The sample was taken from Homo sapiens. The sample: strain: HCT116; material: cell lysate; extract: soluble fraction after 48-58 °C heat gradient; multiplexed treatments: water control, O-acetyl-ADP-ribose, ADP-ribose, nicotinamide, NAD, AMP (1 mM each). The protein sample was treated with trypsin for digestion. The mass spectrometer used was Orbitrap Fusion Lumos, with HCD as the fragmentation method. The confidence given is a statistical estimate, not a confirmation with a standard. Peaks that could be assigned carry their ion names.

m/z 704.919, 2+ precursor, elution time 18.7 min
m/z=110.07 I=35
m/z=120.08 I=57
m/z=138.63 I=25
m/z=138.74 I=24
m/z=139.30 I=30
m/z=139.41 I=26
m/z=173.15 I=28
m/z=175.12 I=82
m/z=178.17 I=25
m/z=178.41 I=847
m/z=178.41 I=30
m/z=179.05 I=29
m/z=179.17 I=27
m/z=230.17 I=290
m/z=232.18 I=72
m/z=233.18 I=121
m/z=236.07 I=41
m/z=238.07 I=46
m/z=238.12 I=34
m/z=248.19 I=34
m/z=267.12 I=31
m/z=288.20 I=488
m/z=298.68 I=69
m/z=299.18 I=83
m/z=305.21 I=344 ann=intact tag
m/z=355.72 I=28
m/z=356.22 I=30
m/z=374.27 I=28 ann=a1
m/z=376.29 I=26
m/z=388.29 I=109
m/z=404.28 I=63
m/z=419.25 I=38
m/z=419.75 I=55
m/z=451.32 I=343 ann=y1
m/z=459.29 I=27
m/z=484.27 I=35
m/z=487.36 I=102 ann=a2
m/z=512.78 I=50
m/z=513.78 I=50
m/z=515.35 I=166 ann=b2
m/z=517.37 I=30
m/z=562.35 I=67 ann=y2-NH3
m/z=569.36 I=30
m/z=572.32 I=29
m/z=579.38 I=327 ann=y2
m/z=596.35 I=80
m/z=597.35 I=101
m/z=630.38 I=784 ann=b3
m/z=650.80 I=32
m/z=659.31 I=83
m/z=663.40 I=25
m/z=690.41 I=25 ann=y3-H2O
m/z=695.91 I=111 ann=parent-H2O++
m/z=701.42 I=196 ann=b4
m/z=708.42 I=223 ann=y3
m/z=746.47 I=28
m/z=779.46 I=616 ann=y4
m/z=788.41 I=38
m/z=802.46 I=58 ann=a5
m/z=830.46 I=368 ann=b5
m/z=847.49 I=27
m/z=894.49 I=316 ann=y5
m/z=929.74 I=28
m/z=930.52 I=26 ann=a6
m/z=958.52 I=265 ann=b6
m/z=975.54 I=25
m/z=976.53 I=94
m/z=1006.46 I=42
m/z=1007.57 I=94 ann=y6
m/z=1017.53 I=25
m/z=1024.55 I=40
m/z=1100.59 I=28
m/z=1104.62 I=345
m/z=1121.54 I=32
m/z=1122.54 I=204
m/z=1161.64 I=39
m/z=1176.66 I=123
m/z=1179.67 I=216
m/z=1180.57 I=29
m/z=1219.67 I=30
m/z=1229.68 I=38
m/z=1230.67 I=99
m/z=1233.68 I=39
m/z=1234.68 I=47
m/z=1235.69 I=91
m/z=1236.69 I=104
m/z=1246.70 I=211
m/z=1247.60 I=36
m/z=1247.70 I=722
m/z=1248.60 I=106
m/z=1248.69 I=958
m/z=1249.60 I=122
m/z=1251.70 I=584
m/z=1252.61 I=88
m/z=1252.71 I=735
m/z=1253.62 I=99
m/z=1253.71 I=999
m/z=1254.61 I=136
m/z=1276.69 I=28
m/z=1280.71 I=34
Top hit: (tmtpro)-PLDAEQK(tmtpro) - high, 99%
Modifications: a TMTpro tag on the N-terminus and a TMTpro tag on K7
Explained intensity: 30%
Bond coverage: 6 of 6
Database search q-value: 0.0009
From protein: Protocadherin Fat 1 (FAT1, Q14517)
Species: Homo sapiens
Observed mass: 1407.823 Da
Order not shown by the fragments: none